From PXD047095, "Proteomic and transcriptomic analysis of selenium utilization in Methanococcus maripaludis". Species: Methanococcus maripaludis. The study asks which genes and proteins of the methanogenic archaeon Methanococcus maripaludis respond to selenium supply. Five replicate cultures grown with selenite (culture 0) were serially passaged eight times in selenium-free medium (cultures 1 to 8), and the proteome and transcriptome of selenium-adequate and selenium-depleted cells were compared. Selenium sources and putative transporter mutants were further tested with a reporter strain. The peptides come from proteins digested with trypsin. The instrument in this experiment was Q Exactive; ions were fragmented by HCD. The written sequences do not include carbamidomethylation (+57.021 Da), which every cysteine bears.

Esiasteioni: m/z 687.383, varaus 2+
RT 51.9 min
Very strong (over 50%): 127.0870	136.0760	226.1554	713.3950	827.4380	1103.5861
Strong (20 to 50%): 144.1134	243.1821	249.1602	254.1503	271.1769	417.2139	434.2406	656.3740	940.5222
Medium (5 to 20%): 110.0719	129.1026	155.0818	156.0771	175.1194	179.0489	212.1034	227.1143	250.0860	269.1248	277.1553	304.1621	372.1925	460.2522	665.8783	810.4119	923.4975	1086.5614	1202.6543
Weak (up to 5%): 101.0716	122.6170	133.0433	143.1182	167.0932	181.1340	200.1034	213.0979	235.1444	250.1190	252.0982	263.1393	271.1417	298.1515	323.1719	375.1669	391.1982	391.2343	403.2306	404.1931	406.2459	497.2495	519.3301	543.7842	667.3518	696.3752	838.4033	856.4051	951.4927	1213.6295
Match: K(+43.01)VYINGPVGVER
Match confidence: very likely, 90%
Intensity explained: 78%
Cleavages seen: 10 of 11
Protein's organism: Methanococcus maripaludis
Order taken from the database: P7-V8
Interpreted peaks: 127.09 (internal GP-CO) | 136.08 (immonium Y) | 144.11 (a1) | 155.08 (internal GP) | 175.12 (y1) | 235.14 (internal VY-CO) | 243.18 (a2) | 249.16 (internal YI-CO) | 254.15 (b2-NH3) | 263.14 (internal VY) | 269.12 (internal NGP) | 271.18 (b2) | 277.16 (internal YI) | 304.16 (y2) | 391.20 (internal YIN) | 403.23 (y3) | 406.25 (a3) | 417.21 (b3-NH3) | 434.24 (b3) | 460.25 (y4) | 543.78 (y10-NH3(2+)) | 656.37 (y6) | 696.38 (y7-NH3) | 713.40 (y7) | 810.41 (y8-NH3) | 827.44 (y8) | 923.50 (y9-NH3) | 940.52 (y9) | 1086.56 (y10-NH3) | 1103.59 (y10) | 1202.65 (y11)